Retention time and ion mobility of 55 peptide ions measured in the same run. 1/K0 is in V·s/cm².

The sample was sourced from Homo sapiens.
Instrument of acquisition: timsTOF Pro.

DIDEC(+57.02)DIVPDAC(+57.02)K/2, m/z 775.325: 52.3 min, 1/K0 1.010
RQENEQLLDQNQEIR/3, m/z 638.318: 35.1 min, 1/K0 0.850
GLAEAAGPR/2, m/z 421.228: 21.4 min, 1/K0 0.767
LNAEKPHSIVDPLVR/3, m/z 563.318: 42.6 min, 1/K0 0.951
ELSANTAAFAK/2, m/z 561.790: 37.7 min, 1/K0 0.880
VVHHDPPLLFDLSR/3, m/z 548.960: 56.5 min, 1/K0 0.803
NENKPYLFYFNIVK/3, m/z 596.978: 76.0 min, 1/K0 0.860
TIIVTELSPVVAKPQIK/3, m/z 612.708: 65.3 min, 1/K0 0.933
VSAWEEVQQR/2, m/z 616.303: 39.6 min, 1/K0 0.898
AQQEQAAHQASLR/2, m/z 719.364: 15.3 min, 1/K0 1.046
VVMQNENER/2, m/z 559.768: 16.5 min, 1/K0 0.867
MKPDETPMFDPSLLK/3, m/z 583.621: 66.2 min, 1/K0 0.790
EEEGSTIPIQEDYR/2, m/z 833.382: 46.6 min, 1/K0 1.041
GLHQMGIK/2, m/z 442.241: 19.3 min, 1/K0 0.814
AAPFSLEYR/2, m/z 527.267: 51.8 min, 1/K0 0.852
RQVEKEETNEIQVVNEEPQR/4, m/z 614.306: 32.8 min, 1/K0 0.862
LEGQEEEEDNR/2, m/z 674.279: 17.3 min, 1/K0 0.932
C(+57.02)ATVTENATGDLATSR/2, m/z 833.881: 36.3 min, 1/K0 1.042
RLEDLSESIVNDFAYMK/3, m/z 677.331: 85.3 min, 1/K0 0.862
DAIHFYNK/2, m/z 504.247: 32.5 min, 1/K0 0.857
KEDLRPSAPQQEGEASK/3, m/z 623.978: 20.7 min, 1/K0 0.833
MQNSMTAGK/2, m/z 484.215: 10.6 min, 1/K0 0.812
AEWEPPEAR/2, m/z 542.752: 36.1 min, 1/K0 0.834
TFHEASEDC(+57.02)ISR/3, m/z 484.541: 25.1 min, 1/K0 0.758
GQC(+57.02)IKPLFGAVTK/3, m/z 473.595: 45.7 min, 1/K0 0.774
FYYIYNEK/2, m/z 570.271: 47.7 min, 1/K0 0.925
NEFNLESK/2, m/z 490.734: 32.2 min, 1/K0 0.835
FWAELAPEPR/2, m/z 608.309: 60.8 min, 1/K0 0.906
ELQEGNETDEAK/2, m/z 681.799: 19.7 min, 1/K0 0.939
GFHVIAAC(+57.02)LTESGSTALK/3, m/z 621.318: 58.4 min, 1/K0 0.863
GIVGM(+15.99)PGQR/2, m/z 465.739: 29.3 min, 1/K0 0.818
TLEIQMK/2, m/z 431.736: 37.7 min, 1/K0 0.798
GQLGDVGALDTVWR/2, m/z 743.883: 72.9 min, 1/K0 0.990
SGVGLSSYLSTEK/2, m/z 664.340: 52.3 min, 1/K0 0.958
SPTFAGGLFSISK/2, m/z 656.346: 71.5 min, 1/K0 0.967
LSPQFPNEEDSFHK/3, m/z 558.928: 45.4 min, 1/K0 0.831
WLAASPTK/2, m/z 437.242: 31.7 min, 1/K0 0.785
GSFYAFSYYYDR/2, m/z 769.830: 68.8 min, 1/K0 1.056
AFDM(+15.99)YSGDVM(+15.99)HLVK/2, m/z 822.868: 51.9 min, 1/K0 1.098
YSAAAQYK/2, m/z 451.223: 17.6 min, 1/K0 0.790
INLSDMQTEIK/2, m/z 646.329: 55.6 min, 1/K0 0.949
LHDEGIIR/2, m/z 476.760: 24.1 min, 1/K0 0.821
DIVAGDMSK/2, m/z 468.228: 31.1 min, 1/K0 0.812
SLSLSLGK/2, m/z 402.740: 44.8 min, 1/K0 0.784
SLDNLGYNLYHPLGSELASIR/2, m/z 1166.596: 83.0 min, 1/K0 1.242
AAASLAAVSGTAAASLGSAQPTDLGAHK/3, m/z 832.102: 62.5 min, 1/K0 1.056
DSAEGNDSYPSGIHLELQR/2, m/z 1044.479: 55.0 min, 1/K0 1.162
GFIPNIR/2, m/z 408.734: 51.8 min, 1/K0 0.763
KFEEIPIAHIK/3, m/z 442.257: 42.9 min, 1/K0 0.773
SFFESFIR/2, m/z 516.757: 53.5 min, 1/K0 0.860
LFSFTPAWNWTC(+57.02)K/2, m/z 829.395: 88.5 min, 1/K0 1.059
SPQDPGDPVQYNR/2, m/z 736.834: 32.6 min, 1/K0 0.981
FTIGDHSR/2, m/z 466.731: 21.2 min, 1/K0 0.817
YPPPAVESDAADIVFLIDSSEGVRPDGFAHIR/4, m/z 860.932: 100.1 min, 1/K0 1.013
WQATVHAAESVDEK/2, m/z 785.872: 34.0 min, 1/K0 1.033